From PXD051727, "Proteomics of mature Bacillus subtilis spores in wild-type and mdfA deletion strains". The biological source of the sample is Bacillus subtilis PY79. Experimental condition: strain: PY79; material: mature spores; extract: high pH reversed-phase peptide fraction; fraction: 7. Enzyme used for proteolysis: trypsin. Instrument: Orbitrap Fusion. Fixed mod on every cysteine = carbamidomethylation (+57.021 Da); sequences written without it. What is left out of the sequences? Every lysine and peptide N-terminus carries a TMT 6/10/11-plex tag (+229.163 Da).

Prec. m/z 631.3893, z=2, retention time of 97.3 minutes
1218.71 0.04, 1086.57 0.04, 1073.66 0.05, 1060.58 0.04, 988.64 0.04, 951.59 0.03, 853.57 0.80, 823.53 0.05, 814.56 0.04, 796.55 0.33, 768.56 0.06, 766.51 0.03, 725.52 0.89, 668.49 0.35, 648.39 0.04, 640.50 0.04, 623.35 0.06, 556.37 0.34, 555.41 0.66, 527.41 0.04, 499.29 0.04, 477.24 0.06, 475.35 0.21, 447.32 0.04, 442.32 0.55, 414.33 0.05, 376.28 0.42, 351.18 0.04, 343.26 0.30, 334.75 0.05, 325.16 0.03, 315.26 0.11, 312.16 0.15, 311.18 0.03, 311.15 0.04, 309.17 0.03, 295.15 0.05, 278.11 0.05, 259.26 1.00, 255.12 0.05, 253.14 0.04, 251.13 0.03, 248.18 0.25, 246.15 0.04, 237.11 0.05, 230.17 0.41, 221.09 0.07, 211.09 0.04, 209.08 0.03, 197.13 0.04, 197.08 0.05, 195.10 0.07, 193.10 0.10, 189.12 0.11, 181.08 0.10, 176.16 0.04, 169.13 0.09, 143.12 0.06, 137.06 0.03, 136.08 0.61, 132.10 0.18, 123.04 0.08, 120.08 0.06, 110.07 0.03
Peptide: IVILGAGYGGL [very strong]
PTMs: only the fixed ones
Chemical formula: C57[13C]4H101N12[15N]O15
Precursor mass error: -0.3 ppm
Matched intensity: 59%
Cleavages seen: 10 of 10
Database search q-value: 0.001
From protein: NADH dehydrogenase-like protein YumB (yumB, O05267)
Taxon: Bacillus subtilis
Precursor neutral mass: 1260.764 Da
Termini: one end was not made by the enzyme
Peaks accounted for:
* 132.10 = y1
* 136.08 = immonium Y
* 189.12 = y2
* 193.10 = internal-GY-CO
* 221.09 = internal-GY
* 230.17 = whole tag
* 246.15 = y3
* 278.11 = internal-GYG
* 315.26 = a1
* 343.26 = b1
* 414.33 = a2
* 442.32 = b2
* 527.41 = a3
* 555.41 = b3
* 640.50 = a4
* 668.49 = b4
* 725.52 = b5
* 768.56 = a6
* 796.55 = b6
* 853.57 = b7
* 1073.66 = b9